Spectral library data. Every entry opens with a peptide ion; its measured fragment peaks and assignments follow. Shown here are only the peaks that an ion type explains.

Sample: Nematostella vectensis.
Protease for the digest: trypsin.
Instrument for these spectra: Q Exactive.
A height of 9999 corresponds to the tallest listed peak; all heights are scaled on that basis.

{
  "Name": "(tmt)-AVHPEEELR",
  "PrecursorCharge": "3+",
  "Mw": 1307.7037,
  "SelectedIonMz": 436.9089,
  "peakList": [[102.055, 261, "imm. E"], [110.071, 9794, "imm. H"], [112.087, 352, "imm. R-NH3"], [158.092, 850, "y1-NH3"], [175.118, 2688, "y1"], [199.107, 2634, "int. PE-CO"], [209.139, 103, "int. VH-CO"], [227.102, 1420, "int. PE"], [230.169, 942, "cleaved tag"], [231.097, 103, "int. EE-CO"], [235.118, 112, "int. HP"], [237.133, 101, "int. VH"], [241.081, 328, "int. EE-H2O"], [243.133, 102, "int. EL"], [259.092, 467, "int. EE"], [271.175, 662, "y2-NH3"], [273.211, 1041, "a1"], [288.202, 3239, "y2"], [301.206, 5869, "b1"], [356.144, 662, "int. PEE"], [370.123, 260, "int. EEE-H2O"], [372.279, 2754, "a2"], [388.134, 278, "int. EEE"], [399.233, 130, "y3-H2O"], [400.274, 9999, "b2"], [417.244, 882, "y3"], [446.219, 104, "y7-H2O^2"], [485.186, 605, "int. PEEE"], [509.338, 3210, "a3"], [528.276, 408, "y4-H2O"], [537.333, 3664, "b3"], [546.286, 3335, "y4"], [598.270, 114, "int. PEEEL"], [657.318, 1063, "y5-H2O"], [675.328, 4995, "y5"], [735.433, 441, "a5"], [754.371, 438, "y6-H2O"], [755.355, 182, "y6-NH3"], [763.430, 471, "b5"], [772.381, 5034, "y6"], [892.473, 392, "b6"], [909.437, 202, "y7"], [1021.511, 222, "b7"]]
}
Probability correct: 0.99

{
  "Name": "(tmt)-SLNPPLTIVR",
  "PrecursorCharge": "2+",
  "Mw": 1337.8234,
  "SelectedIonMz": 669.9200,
  "peakList": [[112.087, 770, "imm. R-NH3"], [158.092, 1041, "y1-NH3"], [175.118, 8315, "y1"], [215.138, 459, "int. LT"], [230.169, 9999, "cleaved tag"], [257.160, 1025, "y2-NH3"], [274.186, 446, "y2"], [289.206, 1059, "a1"], [308.195, 604, "int. PPL"], [317.201, 4082, "b1"], [402.290, 1251, "a2"], [409.244, 811, "int. PPLT"], [430.285, 2790, "b2"], [516.332, 1510, "a3"], [544.328, 8730, "b3"], [621.396, 437, "int. PPLTIV"], [641.376, 524, "b4"], [698.454, 821, "y6"], [778.479, 1268, "y7-NH3"], [795.506, 6205, "y7"], [851.515, 879, "b6"], [892.522, 473, "y8-NH3"], [909.549, 2358, "y8"], [934.553, 1722, "b7-H2O"], [952.563, 1765, "b7"], [1022.631, 2071, "y9"], [1065.646, 792, "b8"]]
}
Probability correct: 0.99

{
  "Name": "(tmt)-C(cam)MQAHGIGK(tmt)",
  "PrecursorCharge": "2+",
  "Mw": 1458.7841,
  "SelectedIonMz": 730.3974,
  "peakList": [[110.071, 850, "imm. H"], [195.087, 301, "int. HG"], [230.169, 9105, "cleaved tag"], [362.204, 2148, "a1"], [370.733, 596, "y5^2"], [376.274, 1914, "y1"], [390.199, 5446, "b1"], [433.295, 7165, "y2"], [457.710, 750, "b6^2"], [493.245, 1302, "a2"], [521.240, 3283, "b2"], [535.800, 659, "y8^2"], [546.379, 2323, "y3"], [603.400, 9999, "y4"], [621.302, 1902, "a3"], [649.297, 8188, "b3"], [692.338, 1770, "a4"], [720.334, 6437, "b4"], [740.458, 7032, "y5"], [811.495, 4416, "y6"], [829.397, 2542, "a5"], [857.392, 4790, "b5"], [886.419, 367, "a6"], [914.414, 4275, "b6"], [922.526, 832, "y7-NH3"], [939.552, 1324, "y7"], [999.501, 1324, "a7"], [1027.498, 2989, "b7"], [1070.593, 2121, "y8"], [1084.518, 1075, "b8"]]
}
Probability correct: 0.99

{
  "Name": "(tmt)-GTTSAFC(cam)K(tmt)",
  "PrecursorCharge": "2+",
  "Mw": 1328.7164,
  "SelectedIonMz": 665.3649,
  "peakList": [[133.042, 269, "imm. C(cam)"], [230.169, 9999, "cleaved tag"], [259.196, 380, "a1"], [287.190, 1164, "b1"], [360.243, 729, "a2"], [376.274, 2153, "y1"], [388.238, 1065, "b2"], [461.290, 419, "a3"], [489.284, 1094, "b3"], [536.304, 2087, "y2"], [548.322, 403, "a4"], [558.305, 290, "b4-H2O"], [576.316, 1566, "b4"], [647.354, 2207, "b5"], [683.371, 1972, "y3"], [754.408, 1180, "y4"], [766.427, 548, "a6"], [794.421, 1732, "b6"], [841.439, 1316, "y5"], [926.455, 475, "a7"], [942.490, 987, "y6"], [954.446, 800, "b7"], [1043.534, 696, "y7"]]
}
Probability correct: 0.99

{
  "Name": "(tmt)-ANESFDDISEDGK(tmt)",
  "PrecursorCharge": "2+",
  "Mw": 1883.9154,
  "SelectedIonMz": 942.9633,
  "peakList": [[230.169, 8959, "cleaved tag"], [273.211, 1377, "a1"], [301.206, 2401, "b1"], [376.274, 1487, "y1"], [415.249, 1705, "b2"], [433.295, 9999, "y2"], [516.296, 1129, "a3"], [544.290, 2544, "b3"], [548.322, 1560, "y3"], [603.325, 372, "a4"], [631.322, 1645, "b4"], [677.363, 824, "y4"], [750.394, 599, "a5"], [764.394, 2680, "y5"], [778.389, 747, "b5"], [877.478, 2661, "y6"], [893.416, 2773, "b6"], [992.506, 2262, "y7"], [1008.443, 5546, "b7"], [1107.532, 986, "y8"], [1121.525, 1369, "b8"], [1208.557, 485, "b9"], [1254.600, 728, "y9"], [1337.606, 571, "b10"], [1341.630, 1327, "y10"], [1434.613, 464, "b11-H2O"], [1452.626, 3679, "b11"], [1470.669, 415, "y11"], [1509.647, 367, "b12"], [1584.714, 722, "y12"]]
}
Probability correct: 0.99